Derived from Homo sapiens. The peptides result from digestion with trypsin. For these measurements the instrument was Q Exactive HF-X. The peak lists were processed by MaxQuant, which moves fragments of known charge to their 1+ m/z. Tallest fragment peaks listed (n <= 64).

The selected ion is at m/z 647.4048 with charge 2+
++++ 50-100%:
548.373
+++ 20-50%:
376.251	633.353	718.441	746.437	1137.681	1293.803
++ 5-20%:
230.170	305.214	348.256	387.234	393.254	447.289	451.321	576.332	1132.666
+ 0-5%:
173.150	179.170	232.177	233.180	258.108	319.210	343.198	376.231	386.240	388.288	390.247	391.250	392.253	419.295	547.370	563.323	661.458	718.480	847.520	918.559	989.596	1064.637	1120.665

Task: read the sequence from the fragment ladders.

For the precursor at m/z 647.4048 in charge state 2+, the neutral mass is 1292.795 Da.

Beginning at water plus a proton (19.018), read the y ions from the C-terminus:
y1 451.321: +432.303 = K(+304.21)
y2 548.373: +97.052 = P
y3 661.458: +113.085 = L/I
y4 718.480: +57.022 = G
y5 847.520: +129.040 = E
y6 918.559: +71.039 = A
Difference between MH+ and the last y ion: 375.24 = A with the terminal +304.21

b-ion ladder, read starting at the N-terminus, from a single proton (1.007):
b1 376.251: +375.244 = A with the terminal +304.21
b2 447.289: +71.038 = A
b3 576.332: +129.043 = E
b4 633.353: +57.021 = G
b5 746.437: +113.084 = L/I
How far from the last b ion to MH+ minus water? 529.35 = perhaps K(+304.21) + P (order unknown)

The peptide matched here is [+304.2071]-AAEGIPK[+304.2071]; its mass is calculated as 1292.795 Da. The mass differences alone cannot distinguish L from I.

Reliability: high, 99%
Interpreted peaks:
451.321: y1
548.373: y2
661.458: y3
718.480: y4
847.520: y5
918.559: y6
376.251: b1
447.289: b2
576.332: b3
633.353: b4
746.437: b5
348.256: a1
419.295: a2
718.441: a5
1293.803: prec
258.108: int(AEG)
305.214: whole tag